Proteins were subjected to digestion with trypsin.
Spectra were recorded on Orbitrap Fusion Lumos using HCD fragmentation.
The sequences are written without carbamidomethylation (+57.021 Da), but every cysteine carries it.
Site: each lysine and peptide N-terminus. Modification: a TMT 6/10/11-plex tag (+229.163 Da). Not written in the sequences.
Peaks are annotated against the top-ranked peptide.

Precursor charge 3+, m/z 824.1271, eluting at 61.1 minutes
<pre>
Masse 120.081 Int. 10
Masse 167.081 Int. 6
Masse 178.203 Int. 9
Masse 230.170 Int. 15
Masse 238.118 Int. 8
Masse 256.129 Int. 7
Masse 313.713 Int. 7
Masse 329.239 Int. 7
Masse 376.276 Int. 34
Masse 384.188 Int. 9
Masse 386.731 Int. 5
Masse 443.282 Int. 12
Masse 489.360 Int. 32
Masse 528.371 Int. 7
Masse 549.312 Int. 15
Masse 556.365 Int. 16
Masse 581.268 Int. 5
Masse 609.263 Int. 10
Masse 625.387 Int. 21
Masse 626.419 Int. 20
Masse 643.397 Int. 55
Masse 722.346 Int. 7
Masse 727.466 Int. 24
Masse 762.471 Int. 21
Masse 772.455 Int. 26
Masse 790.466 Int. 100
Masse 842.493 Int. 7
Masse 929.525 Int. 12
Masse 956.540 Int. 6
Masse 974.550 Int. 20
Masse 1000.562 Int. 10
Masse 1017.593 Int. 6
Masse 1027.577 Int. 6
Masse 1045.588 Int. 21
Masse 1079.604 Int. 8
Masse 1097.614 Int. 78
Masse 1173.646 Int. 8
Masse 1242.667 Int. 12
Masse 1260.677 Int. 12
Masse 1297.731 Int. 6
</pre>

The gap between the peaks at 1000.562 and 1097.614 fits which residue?
The observed gap, 97.052, agrees with the residue mass of proline (P), 97.053.

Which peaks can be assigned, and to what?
[(376.276, "y1 +K"), (489.360, "y2 +L"), (626.419, "y3 +H"), (313.713, "y3 2+"), (727.466, "y4 +T"), (842.493, "y5 +D"), (929.525, "y6 +S"), (1000.562, "y7 +A"), (1097.614, "y8 +P"), (549.312, "y8 2+"), (1297.731, "y10 +SL"), (329.239, "b1 +V"), (443.282, "b2 +N"), (556.365, "b3 +L"), (643.397, "b4 +S"), (790.466, "b5 +F"), (974.550, "b7 +PS"), (1045.588, "b8 +A"), (1173.646, "b9 +Q"), (1260.677, "b10 +S"), (1079.604, "y8-H2O"), (625.387, "b4-H2O"), (772.455, "b5-H2O"), (956.540, "b7-H2O"), (1027.577, "b8-H2O"), (1242.667, "b10-H2O"), (528.371, "a3"), (762.471, "a5"), (1017.593, "a8"), (238.118, "int(PSA-H2O)"), (256.129, "int(PSA)"), (384.188, "int(PSAQ)"), (609.263, "int(PASDTH)"), (120.081, "imm. F"), (230.170, "tag ion")]

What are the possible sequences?
VNLSFPSAQSLPASDTHLK (prob. 0.99)

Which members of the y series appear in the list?
y1, y2, y3, y4, y5, y6, y7, y8 and y10.